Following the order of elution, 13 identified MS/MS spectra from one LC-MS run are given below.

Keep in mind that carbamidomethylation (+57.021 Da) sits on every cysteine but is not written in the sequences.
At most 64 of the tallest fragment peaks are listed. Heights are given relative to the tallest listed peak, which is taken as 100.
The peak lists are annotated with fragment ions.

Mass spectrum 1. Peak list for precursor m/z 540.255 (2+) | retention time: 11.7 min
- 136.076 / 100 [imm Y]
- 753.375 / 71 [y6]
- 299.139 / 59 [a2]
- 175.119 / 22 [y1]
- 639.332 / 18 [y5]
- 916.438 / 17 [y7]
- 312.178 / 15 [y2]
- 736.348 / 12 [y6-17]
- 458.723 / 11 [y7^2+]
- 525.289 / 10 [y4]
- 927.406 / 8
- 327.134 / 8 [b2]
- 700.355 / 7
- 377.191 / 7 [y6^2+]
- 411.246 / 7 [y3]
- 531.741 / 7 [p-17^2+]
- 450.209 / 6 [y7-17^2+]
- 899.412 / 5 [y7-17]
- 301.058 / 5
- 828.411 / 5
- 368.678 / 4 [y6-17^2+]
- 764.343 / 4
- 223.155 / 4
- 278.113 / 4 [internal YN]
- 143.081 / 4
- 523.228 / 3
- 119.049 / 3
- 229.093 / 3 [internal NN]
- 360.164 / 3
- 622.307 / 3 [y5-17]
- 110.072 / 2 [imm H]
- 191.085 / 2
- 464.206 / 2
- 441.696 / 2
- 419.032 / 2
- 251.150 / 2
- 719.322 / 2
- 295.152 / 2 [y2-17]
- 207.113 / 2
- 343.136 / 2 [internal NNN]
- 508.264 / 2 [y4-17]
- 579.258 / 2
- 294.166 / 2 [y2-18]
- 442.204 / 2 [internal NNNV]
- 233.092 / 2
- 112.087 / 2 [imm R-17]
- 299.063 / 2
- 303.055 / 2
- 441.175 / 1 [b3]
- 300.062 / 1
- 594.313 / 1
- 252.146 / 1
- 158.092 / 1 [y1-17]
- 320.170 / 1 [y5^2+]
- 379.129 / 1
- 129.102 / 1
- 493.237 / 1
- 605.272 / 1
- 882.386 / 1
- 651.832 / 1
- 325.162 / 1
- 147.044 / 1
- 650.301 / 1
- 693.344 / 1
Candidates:
1. YYNNNVHR (confidence 99%)
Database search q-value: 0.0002
Organism: Phaffia rhodozyma
Observed mass: 1078.495 Da

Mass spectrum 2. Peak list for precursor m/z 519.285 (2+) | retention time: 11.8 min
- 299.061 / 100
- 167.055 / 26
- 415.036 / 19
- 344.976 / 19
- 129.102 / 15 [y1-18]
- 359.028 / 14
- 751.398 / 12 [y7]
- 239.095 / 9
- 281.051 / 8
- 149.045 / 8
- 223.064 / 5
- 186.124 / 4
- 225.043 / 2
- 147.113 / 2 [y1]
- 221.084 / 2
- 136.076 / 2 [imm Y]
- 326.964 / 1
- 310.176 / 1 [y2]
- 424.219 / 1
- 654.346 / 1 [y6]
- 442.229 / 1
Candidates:
1. TGKPSASVYK (confidence 90%)
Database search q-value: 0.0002
Organism: Phaffia rhodozyma
Observed mass: 1036.555 Da

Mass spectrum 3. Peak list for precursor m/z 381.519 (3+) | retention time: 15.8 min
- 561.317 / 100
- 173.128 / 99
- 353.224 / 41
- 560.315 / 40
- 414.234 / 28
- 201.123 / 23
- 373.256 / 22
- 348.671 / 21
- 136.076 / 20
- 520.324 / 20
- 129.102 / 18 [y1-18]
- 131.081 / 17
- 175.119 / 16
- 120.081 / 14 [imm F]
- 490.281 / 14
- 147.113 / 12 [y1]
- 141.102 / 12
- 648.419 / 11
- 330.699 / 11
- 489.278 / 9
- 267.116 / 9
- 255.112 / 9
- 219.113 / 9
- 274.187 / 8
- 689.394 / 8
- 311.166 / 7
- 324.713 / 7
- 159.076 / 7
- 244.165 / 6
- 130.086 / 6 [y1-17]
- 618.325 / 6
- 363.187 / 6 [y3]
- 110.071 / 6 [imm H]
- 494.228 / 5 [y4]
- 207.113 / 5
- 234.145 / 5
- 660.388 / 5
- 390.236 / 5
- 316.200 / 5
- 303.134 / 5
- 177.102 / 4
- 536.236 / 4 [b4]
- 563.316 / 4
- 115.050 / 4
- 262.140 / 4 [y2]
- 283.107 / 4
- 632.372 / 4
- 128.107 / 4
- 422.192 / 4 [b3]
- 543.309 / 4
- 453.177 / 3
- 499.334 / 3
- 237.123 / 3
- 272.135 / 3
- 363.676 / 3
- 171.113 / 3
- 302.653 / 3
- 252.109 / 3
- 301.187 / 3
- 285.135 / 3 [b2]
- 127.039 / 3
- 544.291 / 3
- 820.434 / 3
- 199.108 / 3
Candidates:
1. FHHNIMTDK (confidence 90%)
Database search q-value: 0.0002
Organism: Phaffia rhodozyma
Observed mass: 1141.535 Da

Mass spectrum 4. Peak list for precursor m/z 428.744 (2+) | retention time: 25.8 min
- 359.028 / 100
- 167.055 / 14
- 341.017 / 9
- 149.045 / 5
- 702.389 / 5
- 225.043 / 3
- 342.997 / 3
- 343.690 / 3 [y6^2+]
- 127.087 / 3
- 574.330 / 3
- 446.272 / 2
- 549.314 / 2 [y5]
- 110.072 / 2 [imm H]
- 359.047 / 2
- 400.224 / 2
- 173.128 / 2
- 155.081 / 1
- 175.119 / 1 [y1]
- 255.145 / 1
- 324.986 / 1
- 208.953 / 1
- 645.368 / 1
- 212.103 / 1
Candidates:
1. AVHGFAVR (confidence 90%)
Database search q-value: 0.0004
Organism: Phaffia rhodozyma
Observed mass: 855.473 Da

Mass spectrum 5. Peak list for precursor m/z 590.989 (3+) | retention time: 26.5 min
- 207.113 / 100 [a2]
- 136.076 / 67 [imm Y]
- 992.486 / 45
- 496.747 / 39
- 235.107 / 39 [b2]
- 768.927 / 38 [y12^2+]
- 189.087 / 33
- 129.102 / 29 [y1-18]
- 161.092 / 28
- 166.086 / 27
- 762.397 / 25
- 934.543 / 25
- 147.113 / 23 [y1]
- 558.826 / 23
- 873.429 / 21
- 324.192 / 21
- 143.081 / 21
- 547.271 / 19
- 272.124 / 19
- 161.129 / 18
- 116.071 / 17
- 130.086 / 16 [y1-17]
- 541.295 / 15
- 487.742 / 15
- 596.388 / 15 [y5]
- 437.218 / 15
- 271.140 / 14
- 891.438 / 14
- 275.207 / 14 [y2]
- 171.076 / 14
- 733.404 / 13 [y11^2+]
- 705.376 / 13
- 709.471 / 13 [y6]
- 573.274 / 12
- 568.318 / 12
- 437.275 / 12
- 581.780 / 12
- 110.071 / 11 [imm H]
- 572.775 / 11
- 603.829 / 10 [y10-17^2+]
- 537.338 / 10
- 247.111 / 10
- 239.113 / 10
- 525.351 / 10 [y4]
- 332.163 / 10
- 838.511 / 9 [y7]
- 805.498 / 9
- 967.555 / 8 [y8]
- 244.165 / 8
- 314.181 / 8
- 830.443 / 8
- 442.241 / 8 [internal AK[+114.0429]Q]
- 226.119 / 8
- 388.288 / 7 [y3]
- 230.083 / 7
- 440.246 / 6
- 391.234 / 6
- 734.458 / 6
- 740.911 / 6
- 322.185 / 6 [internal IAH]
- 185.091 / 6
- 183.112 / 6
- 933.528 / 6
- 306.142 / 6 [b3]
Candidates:
1. AYAK[+114.0429]QQEEIAHIKK (confidence 99%)
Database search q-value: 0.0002
Observed mass: 1769.945 Da

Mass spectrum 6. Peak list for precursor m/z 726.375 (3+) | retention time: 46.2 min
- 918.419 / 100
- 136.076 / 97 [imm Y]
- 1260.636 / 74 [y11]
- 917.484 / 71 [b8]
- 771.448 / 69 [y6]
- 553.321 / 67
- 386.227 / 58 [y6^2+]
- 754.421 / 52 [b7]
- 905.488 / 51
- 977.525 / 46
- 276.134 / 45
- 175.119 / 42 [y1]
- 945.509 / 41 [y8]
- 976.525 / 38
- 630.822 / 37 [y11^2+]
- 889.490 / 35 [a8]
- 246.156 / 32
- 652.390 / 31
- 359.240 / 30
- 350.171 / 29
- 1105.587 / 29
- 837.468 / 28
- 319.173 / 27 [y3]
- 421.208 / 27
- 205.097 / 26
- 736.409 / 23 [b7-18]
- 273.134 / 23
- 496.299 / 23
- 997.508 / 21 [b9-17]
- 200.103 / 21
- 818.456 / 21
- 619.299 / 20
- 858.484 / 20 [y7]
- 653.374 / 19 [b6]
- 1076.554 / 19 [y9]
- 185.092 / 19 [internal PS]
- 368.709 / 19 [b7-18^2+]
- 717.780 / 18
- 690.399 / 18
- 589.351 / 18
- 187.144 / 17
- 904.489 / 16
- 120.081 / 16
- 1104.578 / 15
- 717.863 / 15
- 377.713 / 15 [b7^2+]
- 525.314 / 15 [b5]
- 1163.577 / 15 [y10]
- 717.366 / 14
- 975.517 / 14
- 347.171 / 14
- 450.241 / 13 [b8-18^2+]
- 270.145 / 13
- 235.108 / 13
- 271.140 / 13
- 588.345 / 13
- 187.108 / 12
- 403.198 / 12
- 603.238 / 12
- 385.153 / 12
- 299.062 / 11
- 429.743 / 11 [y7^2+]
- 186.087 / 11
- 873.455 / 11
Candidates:
1. ARPTVQTYPSMSSPK[+114.0429]ISGR (confidence 99%)
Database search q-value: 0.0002
Organism: Phaffia rhodozyma
Observed mass: 2176.103 Da
Likely co-fragmented peptide: FGAAQASQTGATLAR (2+, m/z 725.38): b2 205.097, y2 246.156, b3 276.134, b4 347.171, y3 359.240, y6 588.345, y9 904.489, y10 975.517

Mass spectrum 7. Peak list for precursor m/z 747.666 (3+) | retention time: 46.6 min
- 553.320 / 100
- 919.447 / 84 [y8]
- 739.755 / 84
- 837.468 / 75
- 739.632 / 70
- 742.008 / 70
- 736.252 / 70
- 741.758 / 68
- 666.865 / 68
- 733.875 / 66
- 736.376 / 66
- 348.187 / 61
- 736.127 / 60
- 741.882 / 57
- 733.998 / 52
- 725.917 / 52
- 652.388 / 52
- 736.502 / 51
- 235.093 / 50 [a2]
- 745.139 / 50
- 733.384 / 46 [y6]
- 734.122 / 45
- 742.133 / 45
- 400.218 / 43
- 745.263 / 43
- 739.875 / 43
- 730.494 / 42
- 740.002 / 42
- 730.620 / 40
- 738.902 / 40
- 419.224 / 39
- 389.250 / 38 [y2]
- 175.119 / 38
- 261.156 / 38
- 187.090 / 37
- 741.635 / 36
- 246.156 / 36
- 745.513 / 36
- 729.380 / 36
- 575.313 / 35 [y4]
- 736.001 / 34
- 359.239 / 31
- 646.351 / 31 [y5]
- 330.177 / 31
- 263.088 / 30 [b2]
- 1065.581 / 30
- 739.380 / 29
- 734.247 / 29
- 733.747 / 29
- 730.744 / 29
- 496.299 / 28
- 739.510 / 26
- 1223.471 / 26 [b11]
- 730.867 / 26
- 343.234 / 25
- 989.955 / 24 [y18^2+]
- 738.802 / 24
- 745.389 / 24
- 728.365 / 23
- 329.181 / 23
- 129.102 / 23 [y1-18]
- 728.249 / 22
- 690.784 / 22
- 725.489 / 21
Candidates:
1. MMEDAAEKDMAVGESAGEK[+114.0429]K (confidence 90%)
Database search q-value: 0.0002
Observed mass: 2239.976 Da

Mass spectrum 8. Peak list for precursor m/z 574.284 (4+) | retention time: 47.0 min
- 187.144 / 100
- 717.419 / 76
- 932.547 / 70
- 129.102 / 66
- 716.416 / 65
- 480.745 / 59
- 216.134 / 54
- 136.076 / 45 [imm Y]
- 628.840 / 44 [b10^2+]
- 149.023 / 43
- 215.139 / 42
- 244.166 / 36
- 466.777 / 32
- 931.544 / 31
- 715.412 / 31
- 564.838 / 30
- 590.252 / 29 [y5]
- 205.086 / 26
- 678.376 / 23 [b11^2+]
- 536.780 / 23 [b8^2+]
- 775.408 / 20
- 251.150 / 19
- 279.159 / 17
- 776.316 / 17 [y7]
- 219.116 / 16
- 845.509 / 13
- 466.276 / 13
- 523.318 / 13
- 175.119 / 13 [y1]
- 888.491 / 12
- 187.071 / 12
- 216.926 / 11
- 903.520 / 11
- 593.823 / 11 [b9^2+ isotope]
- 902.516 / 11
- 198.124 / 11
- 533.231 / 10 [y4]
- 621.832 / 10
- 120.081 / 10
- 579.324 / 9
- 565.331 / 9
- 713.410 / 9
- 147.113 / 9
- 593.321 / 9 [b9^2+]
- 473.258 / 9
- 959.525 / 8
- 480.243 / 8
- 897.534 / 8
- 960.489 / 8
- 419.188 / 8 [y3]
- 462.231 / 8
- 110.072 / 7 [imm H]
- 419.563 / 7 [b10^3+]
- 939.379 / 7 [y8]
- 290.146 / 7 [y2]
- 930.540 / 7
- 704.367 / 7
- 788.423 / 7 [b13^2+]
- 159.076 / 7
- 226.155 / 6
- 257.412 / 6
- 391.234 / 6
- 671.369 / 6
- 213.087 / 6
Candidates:
1. LAEK[+114.0429]HLEHIAVYGEGNEDR (confidence 99%)
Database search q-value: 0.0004
Organism: Phaffia rhodozyma
Observed mass: 2293.107 Da

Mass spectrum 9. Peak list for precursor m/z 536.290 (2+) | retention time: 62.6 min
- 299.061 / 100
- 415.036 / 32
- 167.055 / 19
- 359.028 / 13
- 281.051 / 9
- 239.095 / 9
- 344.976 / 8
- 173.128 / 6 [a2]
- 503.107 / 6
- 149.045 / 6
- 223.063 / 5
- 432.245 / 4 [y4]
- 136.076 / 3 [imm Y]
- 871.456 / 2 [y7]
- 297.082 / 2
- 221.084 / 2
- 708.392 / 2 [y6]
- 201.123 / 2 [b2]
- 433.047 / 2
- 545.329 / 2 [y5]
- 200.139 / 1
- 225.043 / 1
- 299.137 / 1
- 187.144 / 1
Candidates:
1. SLYYLPSTK (confidence 90%)
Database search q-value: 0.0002
Organism: Phaffia rhodozyma
Observed mass: 1070.565 Da

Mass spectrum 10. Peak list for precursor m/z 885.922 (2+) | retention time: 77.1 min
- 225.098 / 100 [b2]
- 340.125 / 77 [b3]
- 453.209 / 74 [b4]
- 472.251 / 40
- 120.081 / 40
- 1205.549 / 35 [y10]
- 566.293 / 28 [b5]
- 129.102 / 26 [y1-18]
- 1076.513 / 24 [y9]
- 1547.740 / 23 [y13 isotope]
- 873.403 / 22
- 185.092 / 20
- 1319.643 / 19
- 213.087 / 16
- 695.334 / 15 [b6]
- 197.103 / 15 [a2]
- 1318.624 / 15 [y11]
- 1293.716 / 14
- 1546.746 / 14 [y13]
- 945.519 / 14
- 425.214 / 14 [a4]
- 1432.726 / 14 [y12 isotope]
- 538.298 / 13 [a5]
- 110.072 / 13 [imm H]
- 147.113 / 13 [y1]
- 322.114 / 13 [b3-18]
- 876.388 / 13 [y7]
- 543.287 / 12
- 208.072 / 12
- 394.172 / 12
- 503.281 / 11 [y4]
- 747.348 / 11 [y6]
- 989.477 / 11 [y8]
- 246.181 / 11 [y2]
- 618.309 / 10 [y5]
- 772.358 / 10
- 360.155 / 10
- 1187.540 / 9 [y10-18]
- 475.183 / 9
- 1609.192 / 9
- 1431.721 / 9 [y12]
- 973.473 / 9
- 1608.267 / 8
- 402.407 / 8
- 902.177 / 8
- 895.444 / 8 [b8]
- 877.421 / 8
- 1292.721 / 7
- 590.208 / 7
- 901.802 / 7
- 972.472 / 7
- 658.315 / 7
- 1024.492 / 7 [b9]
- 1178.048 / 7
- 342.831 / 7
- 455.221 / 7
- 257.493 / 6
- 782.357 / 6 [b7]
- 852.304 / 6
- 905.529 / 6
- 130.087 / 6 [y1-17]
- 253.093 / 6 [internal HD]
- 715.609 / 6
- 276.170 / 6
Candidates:
1. SHDLIESIEEDQEVK (confidence 99%)
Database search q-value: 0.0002
Organism: Phaffia rhodozyma
Observed mass: 1769.829 Da

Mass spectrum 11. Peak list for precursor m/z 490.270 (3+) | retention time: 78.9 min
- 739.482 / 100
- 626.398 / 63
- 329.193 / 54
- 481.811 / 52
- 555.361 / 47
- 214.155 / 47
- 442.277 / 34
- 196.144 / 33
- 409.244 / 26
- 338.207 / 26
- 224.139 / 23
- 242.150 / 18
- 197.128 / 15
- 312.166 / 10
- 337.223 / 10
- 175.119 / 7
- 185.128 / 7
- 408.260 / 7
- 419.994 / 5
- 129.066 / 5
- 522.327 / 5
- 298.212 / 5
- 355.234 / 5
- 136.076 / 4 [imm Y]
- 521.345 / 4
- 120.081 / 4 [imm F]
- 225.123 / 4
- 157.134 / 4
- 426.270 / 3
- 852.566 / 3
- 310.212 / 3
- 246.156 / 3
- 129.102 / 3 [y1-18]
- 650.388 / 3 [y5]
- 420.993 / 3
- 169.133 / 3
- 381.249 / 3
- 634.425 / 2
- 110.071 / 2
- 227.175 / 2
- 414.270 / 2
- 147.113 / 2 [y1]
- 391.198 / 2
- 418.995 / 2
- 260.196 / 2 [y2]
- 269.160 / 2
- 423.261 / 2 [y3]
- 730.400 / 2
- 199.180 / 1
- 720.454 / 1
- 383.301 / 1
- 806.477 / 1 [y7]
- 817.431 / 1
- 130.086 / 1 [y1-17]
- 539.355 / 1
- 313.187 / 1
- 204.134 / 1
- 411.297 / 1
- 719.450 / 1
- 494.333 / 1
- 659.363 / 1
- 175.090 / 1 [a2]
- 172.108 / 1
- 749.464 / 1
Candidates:
1. MAK[+114.0429]FAGVNLYIK (confidence 90%)
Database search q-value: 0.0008
Organism: Phaffia rhodozyma
Observed mass: 1467.788 Da
Likely co-fragmented peptide: QILALIPGR (2+, m/z 490.82): y1 175.119, b2 242.150, y3 329.193, b3 355.234, b4 426.270, y4 442.277, b5 539.355, y5 555.361, y6 626.398, y7 739.482, y8 852.566

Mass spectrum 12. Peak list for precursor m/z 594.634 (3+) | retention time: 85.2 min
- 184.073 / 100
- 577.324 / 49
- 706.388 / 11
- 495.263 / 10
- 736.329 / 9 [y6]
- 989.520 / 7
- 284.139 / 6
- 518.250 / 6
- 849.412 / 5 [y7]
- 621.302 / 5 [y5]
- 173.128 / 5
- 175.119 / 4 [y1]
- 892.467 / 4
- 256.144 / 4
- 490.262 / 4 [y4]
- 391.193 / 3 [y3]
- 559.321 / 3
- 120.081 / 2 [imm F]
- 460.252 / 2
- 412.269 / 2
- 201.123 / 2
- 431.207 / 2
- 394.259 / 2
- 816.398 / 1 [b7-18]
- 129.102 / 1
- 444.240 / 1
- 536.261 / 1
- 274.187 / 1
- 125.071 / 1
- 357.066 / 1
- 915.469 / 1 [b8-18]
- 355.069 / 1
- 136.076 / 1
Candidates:
1. QTSK[+114.0429]FGAVLDMVTDR (confidence 90%)
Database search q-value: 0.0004
Organism: Phaffia rhodozyma
Observed mass: 1780.880 Da

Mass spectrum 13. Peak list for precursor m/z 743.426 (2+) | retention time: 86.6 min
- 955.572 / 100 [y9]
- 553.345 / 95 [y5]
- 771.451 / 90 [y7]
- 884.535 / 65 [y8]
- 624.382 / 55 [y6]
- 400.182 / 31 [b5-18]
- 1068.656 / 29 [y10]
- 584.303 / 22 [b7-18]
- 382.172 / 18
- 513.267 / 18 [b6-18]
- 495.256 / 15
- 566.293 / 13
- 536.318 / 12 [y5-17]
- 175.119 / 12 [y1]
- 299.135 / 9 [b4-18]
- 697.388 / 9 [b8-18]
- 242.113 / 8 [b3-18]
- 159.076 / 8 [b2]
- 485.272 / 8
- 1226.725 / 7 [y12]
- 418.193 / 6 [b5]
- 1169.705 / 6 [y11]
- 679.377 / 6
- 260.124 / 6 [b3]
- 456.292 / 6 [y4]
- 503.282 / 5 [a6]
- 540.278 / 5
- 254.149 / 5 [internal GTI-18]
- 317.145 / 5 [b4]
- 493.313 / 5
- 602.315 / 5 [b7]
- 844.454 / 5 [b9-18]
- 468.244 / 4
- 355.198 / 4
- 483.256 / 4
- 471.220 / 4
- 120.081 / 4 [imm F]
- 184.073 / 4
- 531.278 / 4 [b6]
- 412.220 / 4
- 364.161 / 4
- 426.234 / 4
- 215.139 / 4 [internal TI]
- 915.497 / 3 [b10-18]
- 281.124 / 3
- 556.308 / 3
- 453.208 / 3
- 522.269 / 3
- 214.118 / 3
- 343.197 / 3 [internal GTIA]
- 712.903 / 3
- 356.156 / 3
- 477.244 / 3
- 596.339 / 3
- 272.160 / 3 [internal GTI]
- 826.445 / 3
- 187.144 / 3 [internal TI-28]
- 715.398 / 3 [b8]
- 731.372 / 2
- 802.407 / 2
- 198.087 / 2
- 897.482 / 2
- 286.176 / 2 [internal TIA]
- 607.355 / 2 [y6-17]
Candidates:
1. TGTGTIALFAPPALR (confidence 99%)
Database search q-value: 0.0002
Organism: Phaffia rhodozyma
Observed mass: 1484.837 Da

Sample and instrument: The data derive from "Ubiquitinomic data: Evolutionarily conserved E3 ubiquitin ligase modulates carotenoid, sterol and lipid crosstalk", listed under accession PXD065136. Species sampled: Phaffia rhodozyma. Recorded for this sample: strain: CBS 6938; genotype: wild type; material: cells; time: 12 h culture; extract: K-ε-GG ubiquitin remnant peptide enrichment. Proteolysis: trypsin. Fragmentation: HCD; instrument: Q Exactive HF-X.